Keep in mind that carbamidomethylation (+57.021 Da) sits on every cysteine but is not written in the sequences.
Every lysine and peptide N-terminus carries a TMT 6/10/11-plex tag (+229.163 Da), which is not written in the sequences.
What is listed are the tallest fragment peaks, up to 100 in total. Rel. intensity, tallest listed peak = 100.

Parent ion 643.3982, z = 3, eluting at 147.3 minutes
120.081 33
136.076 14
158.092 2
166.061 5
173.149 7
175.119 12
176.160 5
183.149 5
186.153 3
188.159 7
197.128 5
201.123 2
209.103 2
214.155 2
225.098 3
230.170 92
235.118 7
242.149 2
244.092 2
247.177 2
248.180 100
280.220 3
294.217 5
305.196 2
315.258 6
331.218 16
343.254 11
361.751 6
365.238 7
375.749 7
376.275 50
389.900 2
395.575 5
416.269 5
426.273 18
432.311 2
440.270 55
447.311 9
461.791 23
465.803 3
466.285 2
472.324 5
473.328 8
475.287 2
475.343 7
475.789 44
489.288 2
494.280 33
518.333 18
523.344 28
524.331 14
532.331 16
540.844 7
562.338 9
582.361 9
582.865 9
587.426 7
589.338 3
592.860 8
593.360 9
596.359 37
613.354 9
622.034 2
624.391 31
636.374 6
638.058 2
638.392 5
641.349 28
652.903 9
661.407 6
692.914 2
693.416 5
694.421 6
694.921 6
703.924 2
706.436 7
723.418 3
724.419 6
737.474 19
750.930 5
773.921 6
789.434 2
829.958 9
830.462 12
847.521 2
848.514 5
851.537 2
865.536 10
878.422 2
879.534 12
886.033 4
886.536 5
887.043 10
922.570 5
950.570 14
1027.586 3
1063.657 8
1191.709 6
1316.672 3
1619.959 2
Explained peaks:
y1 +K	376.275
y2 +F	523.344
y3 +T	624.391
y4 +L	737.474
y5 +Q	865.536
b1 +K	587.426
b1++	294.217
b2++ +Y	375.749
b3 +E	879.534
b3++	440.270
b4 +A	950.570
b4++	475.789
b5 +I	1063.657
b5++	532.331
b6 +Q	1191.709
b6++	596.359
b7++ +L	652.903
y5-H2O	847.521
y5-NH3	848.514
b8-H2O++	694.421
a3	851.537
a4	922.570
AIQL internal	426.273
imm F	120.081
imm Y	136.076
whole tag	230.170
b8-H2O++ 13C	694.921
Match: KYEAIQLTFK 99%
Calculated monoisotopic mass: 1927.1751 Da
Precursor error: -1.2 ppm
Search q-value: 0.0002
Protein: Structural maintenance of chromosomes protein 3 (SMC3, Q9UQE7)
Order not fixed by the main ion series: none

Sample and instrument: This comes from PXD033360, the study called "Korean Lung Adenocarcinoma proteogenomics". The sample analysed here came from Homo sapiens. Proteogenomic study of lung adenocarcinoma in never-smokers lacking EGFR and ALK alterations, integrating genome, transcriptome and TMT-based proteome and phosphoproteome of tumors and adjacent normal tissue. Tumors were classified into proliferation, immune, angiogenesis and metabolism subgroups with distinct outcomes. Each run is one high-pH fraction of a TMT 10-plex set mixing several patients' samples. The proteins had been digested by trypsin. These are HCD spectra acquired on Q Exactive.